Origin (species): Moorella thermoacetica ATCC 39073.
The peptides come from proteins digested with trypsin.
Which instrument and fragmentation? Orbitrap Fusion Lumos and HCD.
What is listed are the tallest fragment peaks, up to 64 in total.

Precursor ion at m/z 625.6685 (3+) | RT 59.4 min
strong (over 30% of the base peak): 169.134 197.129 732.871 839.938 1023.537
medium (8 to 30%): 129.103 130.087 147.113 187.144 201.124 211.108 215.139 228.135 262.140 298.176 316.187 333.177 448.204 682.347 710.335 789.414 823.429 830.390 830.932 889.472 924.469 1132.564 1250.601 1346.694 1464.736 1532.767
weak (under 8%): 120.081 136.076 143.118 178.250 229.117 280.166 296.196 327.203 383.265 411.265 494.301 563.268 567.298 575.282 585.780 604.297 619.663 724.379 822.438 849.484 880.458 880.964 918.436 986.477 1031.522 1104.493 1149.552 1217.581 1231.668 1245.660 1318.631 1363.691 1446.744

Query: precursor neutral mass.
1873.984 Da, which is the difference m/z − 1.00728 multiplied by 3.

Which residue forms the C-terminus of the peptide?
It is lysine (K).

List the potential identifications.
* PVTLTLTYRPEGVDADK (99%)

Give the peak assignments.
y1-H2O = 129.103, y1-NH3 = 130.087, Imm-Y = 136.076, y1 = 147.113, a2 = 169.134, int. TL-CO = 187.144, b2 = 197.129, int. VT = 201.124, int. TL = 215.139, y2 = 262.140, b3-H2O = 280.166, b3 = 298.176, int. TLT = 316.187, y3 = 333.177, a4 = 383.265, b4 = 411.265, y4 = 448.204, b5-H2O = 494.301, y10++ = 575.282, y6 = 604.297, prec-H2O+++ = 619.663, y12++ = 682.347, y13++ = 732.871, y14++ = 789.414, y8 = 830.390, y15-H2O++ = 830.932, y15++ = 839.938, y16-H2O++ = 880.458, y16-NH3++ = 880.964, y16++ = 889.472, y10 = 1149.552, y11 = 1250.601, y12 = 1363.691, y13 = 1464.736

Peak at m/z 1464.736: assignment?
That's y13 at m/z 1464.736, in other words the last 13 residues (TLTYRPEGVDADK), charge 1+.

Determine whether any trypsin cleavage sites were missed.
It has none.

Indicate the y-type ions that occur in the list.
y1, y2, y3, y4, y6, y8, y10, y11, y12, y13, y14, y15 and y16.